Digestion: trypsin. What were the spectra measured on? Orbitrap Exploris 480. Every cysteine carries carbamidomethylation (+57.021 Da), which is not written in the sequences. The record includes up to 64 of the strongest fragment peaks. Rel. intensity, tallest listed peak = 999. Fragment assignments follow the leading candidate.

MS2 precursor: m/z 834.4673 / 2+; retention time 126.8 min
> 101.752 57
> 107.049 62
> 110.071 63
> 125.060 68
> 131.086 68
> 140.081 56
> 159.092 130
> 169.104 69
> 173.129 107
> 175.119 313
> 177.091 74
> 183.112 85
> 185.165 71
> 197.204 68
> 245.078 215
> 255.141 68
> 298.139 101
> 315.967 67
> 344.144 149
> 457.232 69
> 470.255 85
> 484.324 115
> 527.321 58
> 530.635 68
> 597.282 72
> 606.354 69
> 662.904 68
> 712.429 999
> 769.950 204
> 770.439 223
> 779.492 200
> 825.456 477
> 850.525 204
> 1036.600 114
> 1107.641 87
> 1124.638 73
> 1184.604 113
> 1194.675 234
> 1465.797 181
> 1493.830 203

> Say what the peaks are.
y1 +R (175.119), y4 +PLV (484.324), y9++ (527.321), y11++ +SA (606.354), y12++ +L (662.904), y13++ +V (712.429), y14++ +D (769.950), b2 +ED (245.078), b3 +V (344.144), b4 +L (457.232), b11 (1184.604), b14 +PLV (1493.830), y7-NH3 (779.492), y8-NH3 (850.525), y9-NH3 (1036.600), y10-NH3 (1107.641), y11-NH3 (1194.675), b6-H2O (597.282), p-H2O++ (825.456), imm W (159.092)

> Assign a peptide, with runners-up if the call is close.
EDVLSAWAGVRPLVR
Estimated probability: 99%

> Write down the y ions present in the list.
y1, y4, y9, y11, y12, y13 and y14.

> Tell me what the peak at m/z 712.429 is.
Assignment for m/z 712.429: y13++, i.e. the last 13 residues (VLSAWAGVRPLVR), charge 2+.

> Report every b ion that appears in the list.
b2, b3, b4, b11 and b14.

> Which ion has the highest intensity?
That's y13++ at m/z 712.429, in other words the last 13 residues (VLSAWAGVRPLVR), charge 2+.